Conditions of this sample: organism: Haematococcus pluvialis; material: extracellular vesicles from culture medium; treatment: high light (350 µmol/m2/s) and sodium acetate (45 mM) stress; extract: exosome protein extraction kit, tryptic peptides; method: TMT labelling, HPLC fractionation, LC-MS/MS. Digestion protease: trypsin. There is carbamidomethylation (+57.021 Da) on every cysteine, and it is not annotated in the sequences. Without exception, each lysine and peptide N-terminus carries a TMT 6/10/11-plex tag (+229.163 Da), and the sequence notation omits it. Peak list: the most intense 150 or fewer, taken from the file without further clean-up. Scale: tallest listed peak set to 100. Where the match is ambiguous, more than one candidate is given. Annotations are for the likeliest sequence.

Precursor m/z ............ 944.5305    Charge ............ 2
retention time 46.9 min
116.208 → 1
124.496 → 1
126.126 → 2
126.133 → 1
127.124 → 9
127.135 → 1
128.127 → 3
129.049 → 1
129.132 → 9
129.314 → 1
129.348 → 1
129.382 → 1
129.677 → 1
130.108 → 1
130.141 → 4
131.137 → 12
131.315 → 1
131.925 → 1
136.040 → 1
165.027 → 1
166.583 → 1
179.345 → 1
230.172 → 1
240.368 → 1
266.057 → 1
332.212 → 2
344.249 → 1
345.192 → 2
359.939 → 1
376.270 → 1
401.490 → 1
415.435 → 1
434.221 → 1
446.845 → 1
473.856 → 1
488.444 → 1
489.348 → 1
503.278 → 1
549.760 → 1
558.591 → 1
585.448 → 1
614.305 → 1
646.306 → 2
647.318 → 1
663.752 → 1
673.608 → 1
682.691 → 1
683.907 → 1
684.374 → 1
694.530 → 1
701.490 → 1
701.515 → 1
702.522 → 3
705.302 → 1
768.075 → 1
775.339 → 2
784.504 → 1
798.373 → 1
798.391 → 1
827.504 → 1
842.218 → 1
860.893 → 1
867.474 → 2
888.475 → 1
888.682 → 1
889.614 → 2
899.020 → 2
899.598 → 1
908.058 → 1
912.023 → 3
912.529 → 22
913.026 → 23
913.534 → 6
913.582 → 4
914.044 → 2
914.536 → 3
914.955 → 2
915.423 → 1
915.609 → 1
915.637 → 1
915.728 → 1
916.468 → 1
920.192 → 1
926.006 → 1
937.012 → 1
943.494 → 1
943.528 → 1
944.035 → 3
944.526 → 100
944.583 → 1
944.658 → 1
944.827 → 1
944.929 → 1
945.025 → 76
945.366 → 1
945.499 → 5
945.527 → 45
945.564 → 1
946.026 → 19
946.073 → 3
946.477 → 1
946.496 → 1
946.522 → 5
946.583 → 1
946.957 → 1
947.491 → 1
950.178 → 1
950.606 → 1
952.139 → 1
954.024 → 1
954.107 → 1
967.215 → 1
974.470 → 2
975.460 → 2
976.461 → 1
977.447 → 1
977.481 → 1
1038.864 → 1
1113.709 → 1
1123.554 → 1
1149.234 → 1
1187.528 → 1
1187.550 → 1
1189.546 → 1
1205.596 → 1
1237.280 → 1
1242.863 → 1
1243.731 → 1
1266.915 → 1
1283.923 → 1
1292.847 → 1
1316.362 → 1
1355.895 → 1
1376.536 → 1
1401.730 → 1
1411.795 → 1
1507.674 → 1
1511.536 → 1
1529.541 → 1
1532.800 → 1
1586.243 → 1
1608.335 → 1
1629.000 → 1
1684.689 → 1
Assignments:
376.270	y1 +K
489.348	y2 +L
701.515	y4 +LV
913.582	y6 +PD
1113.709	y8 +SI
434.221	b2 +GM(+15.99)
646.306	b4 +PD
775.339	b5 +E
975.460	b7 +SI
1187.550	b9 +PD
503.278	a3
912.529	precursor-CH4SO^2+
944.526	precursor^2+
126.126	tag reporter
126.133	tag reporter
127.124	tag reporter
127.135	tag reporter
128.127	tag reporter
129.132	tag reporter
130.141	tag reporter
131.137	tag reporter
913.026	precursor-CH4SO^2+ M+1
913.534	precursor-CH4SO^2+ M+2
914.044	precursor-CH4SO^2+ M+3
976.461	b7 M+1
First choice: GM(+15.99)PDESIPDLVLK
Estimated probability: 0.99
PTMs: oxidation on M2
Error: +1.9 ppm
Share of listed intensity explained: 48%
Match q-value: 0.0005
Neutral mass: 1887.046 Da
Stretches of unproven order: G1-M2, P3-D4, S6-I7, P8-D9, L10-V11